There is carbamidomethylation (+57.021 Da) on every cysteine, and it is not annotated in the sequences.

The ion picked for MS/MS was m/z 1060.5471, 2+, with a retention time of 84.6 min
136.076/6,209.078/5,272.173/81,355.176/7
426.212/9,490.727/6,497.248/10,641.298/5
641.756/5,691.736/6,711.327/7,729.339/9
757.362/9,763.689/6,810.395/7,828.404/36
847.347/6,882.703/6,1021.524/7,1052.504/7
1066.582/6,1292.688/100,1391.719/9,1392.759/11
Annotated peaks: y2 (272.173); y10 (1066.582); y12 (1292.688); b4 (426.212); b5 (497.248); b7 (729.339); b8 (828.404); b7-H2O (711.327); b8-H2O (810.395); internal-PAW (355.176)
Possible sequences: {"APAWATMVPEPISALPTDPR": "strong, 90%"}
Modifications: none
Precursor error: +1.1 ppm
Share of listed intensity explained: 74%
Source protein: Rho GTPase activating protein 23 (Arhgap23, F1M2D4)
Residues: 230-249
Protein's organism: Rattus norvegicus
Measured neutral mass: 2119.080 Da
Order not fixed by the main ion series: A1-W4, T6-M7, P9-E10, P11-D18, P19-R20

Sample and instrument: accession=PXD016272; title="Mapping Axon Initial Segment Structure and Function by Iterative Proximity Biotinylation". In terms of species, the sample is from Rattus norvegicus. Recorded for this sample: strain: Sprague-Dawley; material: primary hippocampal neurons; extract: streptavidin pull-down of biotinylated proteins. The digesting enzyme was trypsin. Fragmentation mode: HCD.